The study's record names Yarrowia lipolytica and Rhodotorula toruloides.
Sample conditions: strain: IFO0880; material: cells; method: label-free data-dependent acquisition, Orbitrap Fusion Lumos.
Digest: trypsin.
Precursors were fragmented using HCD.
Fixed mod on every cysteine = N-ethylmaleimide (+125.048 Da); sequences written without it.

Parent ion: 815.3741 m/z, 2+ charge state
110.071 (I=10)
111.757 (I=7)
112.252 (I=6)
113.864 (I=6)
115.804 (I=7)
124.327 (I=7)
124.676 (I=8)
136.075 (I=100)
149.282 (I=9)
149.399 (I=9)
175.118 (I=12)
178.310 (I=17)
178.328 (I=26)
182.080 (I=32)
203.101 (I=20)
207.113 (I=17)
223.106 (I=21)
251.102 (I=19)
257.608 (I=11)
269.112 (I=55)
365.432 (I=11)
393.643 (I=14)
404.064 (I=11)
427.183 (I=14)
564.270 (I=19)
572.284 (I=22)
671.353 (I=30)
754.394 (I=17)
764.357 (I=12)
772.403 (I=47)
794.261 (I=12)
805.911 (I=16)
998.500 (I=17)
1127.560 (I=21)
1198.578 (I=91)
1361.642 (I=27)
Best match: YATVHVTPEEAYSY (near certain, 99%)
Elemental formula: C75H104N16O25
Calculated mass: 1628.7359 Da
Precursor mass error: -1.4 ppm
Bonds covered: 8 of 13
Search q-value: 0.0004
Precursor neutral mass: 1628.734 Da
Termini: one end was not made by the enzyme
Order taken from the database: Y1-H5, P8-E9
Explained peaks: 136.075 -> immonium Y; 1198.578 -> b11; 269.112 -> y2; 772.403 -> b7; 182.080 -> y1; 671.353 -> b6; 1361.642 -> b12; 572.284 -> b5; 564.270 -> b10^2; 251.102 -> y2-18; 998.500 -> b9; 754.394 -> b7-18; 207.113 -> a2; 427.183 -> int. PEEA; 110.071 -> immonium H